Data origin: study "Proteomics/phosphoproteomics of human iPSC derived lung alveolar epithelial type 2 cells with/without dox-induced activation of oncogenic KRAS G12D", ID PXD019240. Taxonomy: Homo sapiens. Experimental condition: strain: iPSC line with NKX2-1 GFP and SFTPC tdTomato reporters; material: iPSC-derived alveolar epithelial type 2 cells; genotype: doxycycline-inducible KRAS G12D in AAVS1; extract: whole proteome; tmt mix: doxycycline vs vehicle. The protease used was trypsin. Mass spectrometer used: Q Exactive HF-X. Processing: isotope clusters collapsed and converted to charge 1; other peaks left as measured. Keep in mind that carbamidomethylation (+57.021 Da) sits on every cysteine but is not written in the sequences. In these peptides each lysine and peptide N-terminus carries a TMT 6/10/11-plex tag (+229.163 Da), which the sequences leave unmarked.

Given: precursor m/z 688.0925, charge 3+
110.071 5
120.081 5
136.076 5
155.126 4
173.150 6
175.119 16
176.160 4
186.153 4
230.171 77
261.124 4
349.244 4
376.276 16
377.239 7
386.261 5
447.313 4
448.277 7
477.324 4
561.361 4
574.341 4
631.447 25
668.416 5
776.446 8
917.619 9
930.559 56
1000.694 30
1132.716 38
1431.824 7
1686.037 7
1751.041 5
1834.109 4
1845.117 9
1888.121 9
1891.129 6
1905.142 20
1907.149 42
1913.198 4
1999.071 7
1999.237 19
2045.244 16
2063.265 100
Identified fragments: imm F 120.081; y1 175.119; tag ion 230.171; a1 349.244; b1 377.239; b2 448.277; b3 561.361; y3 631.447; y6 930.559; b6 1132.716; b9 1431.824; y11 1686.037
Proposed peptide: FALKVDSPDVKR
Reliability: 99%
Also possible: none close
PTMs: only the fixed ones; Chemical formula: C86[13C]12H163N20[15N]3O24; Matched intensity: 41%; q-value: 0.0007; Protein: Hepatoma-derived growth factor-related protein 2 (HDGFL2, Q7Z4V5); Protein positions: 484-495; Organism: Homo sapiens; Residues the ladder does not order: K4-D6, S7-D9, V10-K11